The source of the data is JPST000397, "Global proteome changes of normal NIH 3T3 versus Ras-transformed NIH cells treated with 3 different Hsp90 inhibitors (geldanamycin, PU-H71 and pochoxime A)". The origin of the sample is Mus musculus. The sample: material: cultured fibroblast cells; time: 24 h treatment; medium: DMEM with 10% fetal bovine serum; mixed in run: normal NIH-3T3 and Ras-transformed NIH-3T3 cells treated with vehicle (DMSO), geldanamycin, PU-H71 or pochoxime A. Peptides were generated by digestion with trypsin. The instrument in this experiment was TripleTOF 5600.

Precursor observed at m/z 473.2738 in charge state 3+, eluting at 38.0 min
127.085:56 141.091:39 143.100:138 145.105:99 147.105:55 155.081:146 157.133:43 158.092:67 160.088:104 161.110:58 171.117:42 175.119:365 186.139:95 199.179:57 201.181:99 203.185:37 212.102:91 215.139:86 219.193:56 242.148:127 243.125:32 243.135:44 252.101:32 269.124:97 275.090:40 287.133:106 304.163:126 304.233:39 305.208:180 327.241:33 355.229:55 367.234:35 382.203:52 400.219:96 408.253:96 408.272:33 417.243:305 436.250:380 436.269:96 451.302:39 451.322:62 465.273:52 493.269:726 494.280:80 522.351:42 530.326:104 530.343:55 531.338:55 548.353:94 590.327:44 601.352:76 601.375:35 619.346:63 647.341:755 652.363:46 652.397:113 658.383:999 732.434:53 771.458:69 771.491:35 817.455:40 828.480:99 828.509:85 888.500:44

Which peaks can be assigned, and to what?
internal-GP-CO 127.09; internal-GP 155.08; y1-NH3 158.09; y1 175.12; internal-GPG 212.10; internal-IGA 242.15; y2-NH3 287.13; y2 304.16; tag ion 305.21; internal-IGAI 355.23; y3-NH3 400.22; a1 408.25; y3 417.24; b1 436.25; a2 465.27; b2 493.27; y4 530.33; b3 590.33; y5 601.38; a4 619.35; b4 647.34; y6 658.38; y7 771.46; b6 817.46; y8 828.48; b7 888.50

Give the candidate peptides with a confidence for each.
(itraq8)-MGPGIGAILER, 0.99

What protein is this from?
Myelin expression factor 2 (Myef2, Q8C854), residues 478 to 488.